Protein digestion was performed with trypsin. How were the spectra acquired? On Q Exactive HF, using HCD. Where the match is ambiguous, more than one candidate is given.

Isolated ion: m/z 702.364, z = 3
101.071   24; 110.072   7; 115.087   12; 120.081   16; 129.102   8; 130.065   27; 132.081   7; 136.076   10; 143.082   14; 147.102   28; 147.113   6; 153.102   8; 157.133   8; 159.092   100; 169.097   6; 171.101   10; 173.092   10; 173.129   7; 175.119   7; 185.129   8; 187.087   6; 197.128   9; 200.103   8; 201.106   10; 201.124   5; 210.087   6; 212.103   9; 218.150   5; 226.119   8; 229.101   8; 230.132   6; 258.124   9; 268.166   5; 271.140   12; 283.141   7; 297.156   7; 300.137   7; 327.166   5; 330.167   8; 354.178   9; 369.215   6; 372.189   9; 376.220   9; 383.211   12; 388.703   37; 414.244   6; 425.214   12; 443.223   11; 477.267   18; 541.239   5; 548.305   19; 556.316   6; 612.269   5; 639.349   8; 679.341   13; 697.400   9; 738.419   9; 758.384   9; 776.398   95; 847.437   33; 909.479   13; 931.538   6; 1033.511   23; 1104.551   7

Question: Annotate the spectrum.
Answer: 101.071: immonium Q, 115.087: a2, 129.102: y1-H2O, 143.082: b2, 147.113: y1, 157.133: int AL-CO, 159.092: immonium W, 169.097: int AP, 173.092: int TA, 185.129: int AL, 200.103: int AQ, 201.106: int PM-CO, 201.124: y2-NH3, 218.150: y2, 229.101: int PM, 230.132: y5-H2O²⁺, 258.124: int AW, 271.140: b3, 300.137: int APM, 354.178: b4-H2O, 372.189: b4, 376.220: y4, 388.703: y8²⁺, 425.214: b5-H2O, 443.223: b5, 477.267: y5, 548.305: y6, 639.349: b7-H2O, 679.341: y7, 738.419: b8-H2O, 758.384: y8-H2O, 776.398: y8, 847.437: y9, 1033.511: y10, 1104.551: y11

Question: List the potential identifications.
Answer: AAQTALTVGSTAWAPMATGTAK [confident, 99%]

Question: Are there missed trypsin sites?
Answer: No.

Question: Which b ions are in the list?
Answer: b2, b3, b4 and b5.

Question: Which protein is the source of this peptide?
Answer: Uncharacterized protein (CHLRE_09g392867v5, A0A2K3DCH9), residues 1765 to 1786; it is shared, with other genes numbering 1.